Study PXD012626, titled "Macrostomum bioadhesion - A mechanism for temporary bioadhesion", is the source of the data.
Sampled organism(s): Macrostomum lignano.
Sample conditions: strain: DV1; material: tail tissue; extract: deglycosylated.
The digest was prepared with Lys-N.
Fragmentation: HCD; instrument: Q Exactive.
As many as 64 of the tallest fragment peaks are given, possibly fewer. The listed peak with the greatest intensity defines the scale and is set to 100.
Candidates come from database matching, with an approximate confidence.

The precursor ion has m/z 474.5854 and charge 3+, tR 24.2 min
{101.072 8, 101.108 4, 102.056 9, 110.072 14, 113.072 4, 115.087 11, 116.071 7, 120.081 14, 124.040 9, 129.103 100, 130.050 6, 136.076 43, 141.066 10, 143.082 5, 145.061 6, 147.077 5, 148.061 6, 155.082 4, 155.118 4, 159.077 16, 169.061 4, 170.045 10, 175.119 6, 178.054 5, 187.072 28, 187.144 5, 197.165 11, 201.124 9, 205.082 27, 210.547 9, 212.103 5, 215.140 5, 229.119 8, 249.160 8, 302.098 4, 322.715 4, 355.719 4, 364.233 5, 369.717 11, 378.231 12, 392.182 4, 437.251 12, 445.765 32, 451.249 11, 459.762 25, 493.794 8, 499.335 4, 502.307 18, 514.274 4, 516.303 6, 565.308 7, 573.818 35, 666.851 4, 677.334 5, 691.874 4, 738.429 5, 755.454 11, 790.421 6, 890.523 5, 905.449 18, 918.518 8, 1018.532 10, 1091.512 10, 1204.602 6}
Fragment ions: 205.082: y2 +DA; 499.335: b4; 755.454: b6 +QQ; 378.231: b6²⁺; 918.518: b7 +Y; 459.762: b7²⁺; 516.303: b8²⁺ +L; 573.818: b9²⁺ +D; 666.851: b11²⁺ +AD; 187.072: y2-H2O; 738.429: b6-NH3; 369.717: b6-NH3²⁺; 451.249: b7-NH3²⁺; 565.308: b9-NH3²⁺; 101.108: a1; 890.523: a7; 302.098: internal-DAD; 392.182: internal-YLD; 514.274: internal-TRQQ; 101.072: imm(Q); 136.076: imm(Y)
Candidates:
1. KITRQQYLDADA 99%
Elemental formula: C61H100N18O21; Monoisotopic mass: 1420.7310 Da; Measured neutral mass: 1420.734 Da